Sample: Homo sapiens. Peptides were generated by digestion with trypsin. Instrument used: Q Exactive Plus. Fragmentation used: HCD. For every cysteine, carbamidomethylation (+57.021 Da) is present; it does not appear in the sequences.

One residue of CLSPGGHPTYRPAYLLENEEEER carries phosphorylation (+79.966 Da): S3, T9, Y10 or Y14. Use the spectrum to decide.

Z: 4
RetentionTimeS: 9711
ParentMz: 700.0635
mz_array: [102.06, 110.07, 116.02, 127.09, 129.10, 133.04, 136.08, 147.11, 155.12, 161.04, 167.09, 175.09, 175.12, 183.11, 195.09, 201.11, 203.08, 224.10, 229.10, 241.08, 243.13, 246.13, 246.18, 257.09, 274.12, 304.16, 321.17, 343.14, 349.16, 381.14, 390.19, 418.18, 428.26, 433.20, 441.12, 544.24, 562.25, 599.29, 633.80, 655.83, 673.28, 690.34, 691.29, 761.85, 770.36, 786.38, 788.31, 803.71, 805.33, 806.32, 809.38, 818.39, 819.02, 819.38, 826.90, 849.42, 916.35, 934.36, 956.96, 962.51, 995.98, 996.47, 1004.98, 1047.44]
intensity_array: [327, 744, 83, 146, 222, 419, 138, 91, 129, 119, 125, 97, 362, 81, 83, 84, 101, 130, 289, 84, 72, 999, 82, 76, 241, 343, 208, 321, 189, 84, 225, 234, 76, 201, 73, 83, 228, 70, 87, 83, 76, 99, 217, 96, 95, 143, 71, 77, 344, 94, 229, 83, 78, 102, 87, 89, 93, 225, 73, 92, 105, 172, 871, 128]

Localized to S3: CLS(+79.97)PGGHPTYRPAYLLENEEEER. Judged by b3 at 441.12 and y20+++ at 786.38, the fit is to S3 and not to T9. Supporting ion data: b3 at 441.12, y20+++ at 786.38 and y16++ at 1004.98. Fit: S3, not Y10. Compatible with b3 at 441.12, y20+++ at 786.38 and y16++ at 1004.98: S3. Not compatible: Y14.

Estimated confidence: 99%
Peaks accounted for: [(102.06, "immonium E"), (110.07, "immonium H"), (133.04, "a1"), (136.08, "immonium Y"), (167.09, "GH-CO internal"), (175.12, "y1"), (195.09, "GH internal"), (243.13, "LE internal"), (246.13, "a2"), (274.12, "b2"), (304.16, "y2"), (343.14, "b3-H3PO4"), (349.16, "PGGH internal"), (433.20, "y3"), (441.12, "b3"), (544.24, "y4-H2O"), (562.25, "y4"), (673.28, "y5-H2O"), (691.29, "y5"), (770.36, "b14-H3PO4++"), (786.38, "y20+++"), (788.31, "y6-NH3"), (805.33, "y6"), (826.90, "b15-H3PO4++"), (916.35, "y7-H2O"), (995.98, "y16-H2O++"), (996.47, "y16-NH3++"), (1004.98, "y16++")]